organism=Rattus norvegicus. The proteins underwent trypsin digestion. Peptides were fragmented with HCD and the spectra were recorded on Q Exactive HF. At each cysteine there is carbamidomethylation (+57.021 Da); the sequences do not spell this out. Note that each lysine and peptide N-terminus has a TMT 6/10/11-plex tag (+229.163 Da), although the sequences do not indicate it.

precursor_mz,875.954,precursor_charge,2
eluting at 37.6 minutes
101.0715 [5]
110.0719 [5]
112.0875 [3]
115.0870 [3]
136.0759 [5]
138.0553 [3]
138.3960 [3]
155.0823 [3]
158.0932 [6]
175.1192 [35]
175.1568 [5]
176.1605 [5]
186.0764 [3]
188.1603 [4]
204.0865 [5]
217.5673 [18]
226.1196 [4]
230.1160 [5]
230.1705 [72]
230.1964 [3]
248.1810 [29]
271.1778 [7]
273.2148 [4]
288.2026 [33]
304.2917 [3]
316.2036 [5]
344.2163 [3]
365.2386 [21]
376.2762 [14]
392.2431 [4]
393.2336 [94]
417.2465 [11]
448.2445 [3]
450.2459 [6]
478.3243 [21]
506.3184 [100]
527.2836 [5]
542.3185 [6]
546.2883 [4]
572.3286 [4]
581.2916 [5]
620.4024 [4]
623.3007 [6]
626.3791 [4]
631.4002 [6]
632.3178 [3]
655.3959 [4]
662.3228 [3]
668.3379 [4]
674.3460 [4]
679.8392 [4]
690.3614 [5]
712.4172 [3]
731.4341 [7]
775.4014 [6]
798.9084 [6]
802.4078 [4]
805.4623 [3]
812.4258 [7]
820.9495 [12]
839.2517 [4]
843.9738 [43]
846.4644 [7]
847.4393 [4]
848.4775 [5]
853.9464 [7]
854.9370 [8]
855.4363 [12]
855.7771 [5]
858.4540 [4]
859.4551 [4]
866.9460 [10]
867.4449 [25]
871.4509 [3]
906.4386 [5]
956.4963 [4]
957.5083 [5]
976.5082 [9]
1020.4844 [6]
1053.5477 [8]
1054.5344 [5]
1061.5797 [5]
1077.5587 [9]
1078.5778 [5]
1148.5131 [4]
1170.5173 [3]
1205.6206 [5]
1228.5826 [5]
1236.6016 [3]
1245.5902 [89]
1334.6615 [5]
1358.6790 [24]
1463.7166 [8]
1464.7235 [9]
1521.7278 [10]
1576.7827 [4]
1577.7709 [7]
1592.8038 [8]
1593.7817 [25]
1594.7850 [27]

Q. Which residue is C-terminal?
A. Arginine (R).

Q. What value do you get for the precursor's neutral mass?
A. Take the m/z, subtract 1.00728, multiply what remains by 2, and you get 1749.893 Da.

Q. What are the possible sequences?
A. YLPQNMTQEELR (99%)

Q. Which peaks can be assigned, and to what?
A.
* 175.1192 = y1
* 288.2026 = y2
* 417.2465 = y3
* 546.2883 = y4
* 674.3460 = y5
* 775.4014 = y6
* 906.4386 = y7
* 1020.4844 = y8
* 1245.5902 = y10
* 623.3007 = y10++
* 1358.6790 = y11
* 679.8392 = y11++
* 393.2336 = b1
* 506.3184 = b2
* 731.4341 = b4
* 976.5082 = b6
* 1077.5587 = b7
* 1205.6206 = b8
* 1334.6615 = b9
* 1463.7166 = b10
* 1576.7827 = b11
* 158.0932 = y1-NH3
* 271.1778 = y2-NH3
* 1228.5826 = y10-NH3
* 365.2386 = a1
* 478.3243 = a2
* 866.9460 = parent-H2O++
* 867.4449 = parent-NH3++
* 226.1196 = internal PQ
* 230.1160 = internal TQ
* 101.0715 = Q immonium
* 112.0875 = R-NH3 immonium
* 136.0759 = Y immonium
* 230.1705 = whole tag
* 1464.7235 = b10 M+1

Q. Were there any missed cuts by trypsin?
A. None.

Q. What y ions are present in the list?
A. y1, y2, y3, y4, y5, y6, y7, y8, y10 and y11.

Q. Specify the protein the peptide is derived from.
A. ELAV-like protein 1 (Elavl1, B5DF91), residues 26 to 37.

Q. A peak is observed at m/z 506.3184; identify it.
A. That's b2 at m/z 506.3184, in other words the first 2 residues (YL), charge 1+.